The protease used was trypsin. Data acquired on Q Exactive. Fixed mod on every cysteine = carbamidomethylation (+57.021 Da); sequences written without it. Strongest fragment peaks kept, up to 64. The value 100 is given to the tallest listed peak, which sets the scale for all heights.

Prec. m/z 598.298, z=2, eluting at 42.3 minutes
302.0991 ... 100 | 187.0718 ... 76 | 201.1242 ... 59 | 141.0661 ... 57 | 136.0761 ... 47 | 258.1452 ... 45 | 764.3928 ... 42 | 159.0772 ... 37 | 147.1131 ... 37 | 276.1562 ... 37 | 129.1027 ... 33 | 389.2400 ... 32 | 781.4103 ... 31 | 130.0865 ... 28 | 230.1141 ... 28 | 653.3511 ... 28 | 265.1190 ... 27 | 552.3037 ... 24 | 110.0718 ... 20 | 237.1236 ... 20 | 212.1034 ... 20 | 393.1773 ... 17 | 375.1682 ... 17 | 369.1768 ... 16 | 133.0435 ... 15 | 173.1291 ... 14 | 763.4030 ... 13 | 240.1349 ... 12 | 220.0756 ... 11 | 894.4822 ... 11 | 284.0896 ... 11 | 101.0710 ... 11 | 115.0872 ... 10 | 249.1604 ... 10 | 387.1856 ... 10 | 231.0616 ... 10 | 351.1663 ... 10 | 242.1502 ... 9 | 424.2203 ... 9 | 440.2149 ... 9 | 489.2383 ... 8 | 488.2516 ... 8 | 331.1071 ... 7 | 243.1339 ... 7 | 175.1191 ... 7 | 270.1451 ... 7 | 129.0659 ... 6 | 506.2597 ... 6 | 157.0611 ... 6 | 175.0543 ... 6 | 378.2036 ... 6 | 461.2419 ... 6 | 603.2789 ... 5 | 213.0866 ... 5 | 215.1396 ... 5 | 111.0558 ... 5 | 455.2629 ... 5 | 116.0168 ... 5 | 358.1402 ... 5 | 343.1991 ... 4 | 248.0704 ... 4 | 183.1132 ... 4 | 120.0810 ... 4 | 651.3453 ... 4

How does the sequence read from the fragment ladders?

From precursor m/z 598.298 and charge 2+, the neutral mass comes to 1194.581 Da.

y ions in order from the C-terminus, measured from water plus a proton (19.018):
y1 147.1131: +128.0953 = K
y2 276.1562: +129.0431 = E
y3 389.2400: +113.0838 = L/I
y4 552.3037: +163.0637 = Y
y5 653.3511: +101.0474 = T
y6 781.4103: +128.0592 = Q
Last y ion to whole peptide (MH+): 414.18 = a stretch of undetermined residues

b series | from N-terminus | start H+ (1.007):
b ion 187.0718: +186.0645 = a gap that may be W, or A + D, or E + G (this step gives no order)
b ion 302.0991: +115.0273 = D

Across the two ladders, b 302.0991 to the complement of y 781.4103: 113.09 = L/I

The steps fix <186.0645>DLQTYLEK, where a mass stands for residues that they leave open. L = Leu or Ile.

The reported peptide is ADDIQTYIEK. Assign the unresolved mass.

186.0645 Da is AD, whose residues add up to 186.064.
Whole peptide: calculated 1194.577 Da, measured 1194.581.

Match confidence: 99%
Fragment assignments: imm(Q) (101.0710); y1-H2O (129.1027); y1-NH3 (130.0865); imm(Y) (136.0761); y1 (147.1131); a2 (159.0772); b2 (187.0718); internal QT-H2O (212.1034); internal IE-CO (215.1396); internal QT (230.1141); internal DD (231.0616); internal TY-CO (237.1236); internal IQ (242.1502); internal IE (243.1339); y2-H2O (258.1452); internal TY (265.1190); y2 (276.1562); b3-H2O (284.0896); b3 (302.0991); internal IQT (343.1991); internal QTY-H2O (375.1682); internal TYI (378.2036); y3 (389.2400); internal QTY (393.1773); internal IQTY (506.2597); y4 (552.3037); y5 (653.3511); y6-H2O (763.4030); y6 (781.4103)